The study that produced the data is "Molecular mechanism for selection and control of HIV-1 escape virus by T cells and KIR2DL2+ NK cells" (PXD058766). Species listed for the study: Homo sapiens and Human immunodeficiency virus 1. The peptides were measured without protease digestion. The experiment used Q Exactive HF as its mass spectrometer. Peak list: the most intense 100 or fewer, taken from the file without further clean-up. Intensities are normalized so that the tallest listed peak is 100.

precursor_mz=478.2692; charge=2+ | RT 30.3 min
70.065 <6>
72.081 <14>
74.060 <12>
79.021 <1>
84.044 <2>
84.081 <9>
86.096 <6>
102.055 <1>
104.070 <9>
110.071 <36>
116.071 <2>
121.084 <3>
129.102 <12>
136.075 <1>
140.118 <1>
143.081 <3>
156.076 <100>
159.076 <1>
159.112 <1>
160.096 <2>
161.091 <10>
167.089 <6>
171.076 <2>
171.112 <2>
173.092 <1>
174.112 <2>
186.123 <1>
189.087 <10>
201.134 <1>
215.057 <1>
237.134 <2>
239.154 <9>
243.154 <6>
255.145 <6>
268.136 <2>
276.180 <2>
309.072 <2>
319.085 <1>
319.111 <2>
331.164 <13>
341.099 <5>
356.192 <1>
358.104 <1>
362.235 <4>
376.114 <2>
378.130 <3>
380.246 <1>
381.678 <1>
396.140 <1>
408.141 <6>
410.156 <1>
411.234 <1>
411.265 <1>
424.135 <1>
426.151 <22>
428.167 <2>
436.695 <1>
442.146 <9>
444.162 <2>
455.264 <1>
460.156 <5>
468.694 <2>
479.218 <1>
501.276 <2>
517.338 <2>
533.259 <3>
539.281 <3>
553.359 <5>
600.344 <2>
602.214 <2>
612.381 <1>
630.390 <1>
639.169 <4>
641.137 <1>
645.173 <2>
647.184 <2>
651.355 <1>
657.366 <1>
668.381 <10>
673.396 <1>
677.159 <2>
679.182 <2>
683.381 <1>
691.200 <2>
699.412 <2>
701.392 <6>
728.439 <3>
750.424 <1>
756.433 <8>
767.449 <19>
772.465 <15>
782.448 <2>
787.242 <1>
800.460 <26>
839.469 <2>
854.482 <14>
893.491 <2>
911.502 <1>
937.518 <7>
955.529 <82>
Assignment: TSVGRVTVH - 0.99
Mods: none
Mass error: -0.9 ppm
Intensity explained: 61%
Backbone bonds with an ion: 7 of 8
Protein's organism: Homo sapiens
Precursor neutral mass: 954.524 Da
Order not shown by the fragments: G4-R5
Annotation: imm. V (72.081) | a1 (74.060) | imm. H (110.071) | y1 (156.076) | a2 (161.091) | b2-H2O (171.076) | b2 (189.087) | y2-H2O (237.134) | y2 (255.145) | y3 (356.192) | y4 (455.264) | b5 (501.276) | b6 (600.344) | y6-NH3 (651.355) | y6 (668.381) | a7 (673.396) | b7-H2O (683.381) | b7 (701.392) | y7-NH3 (750.424) | y7 (767.449) | a8 (772.465) | b8-H2O (782.448) | b8 (800.460) | y8 (854.482) | precursor (955.529)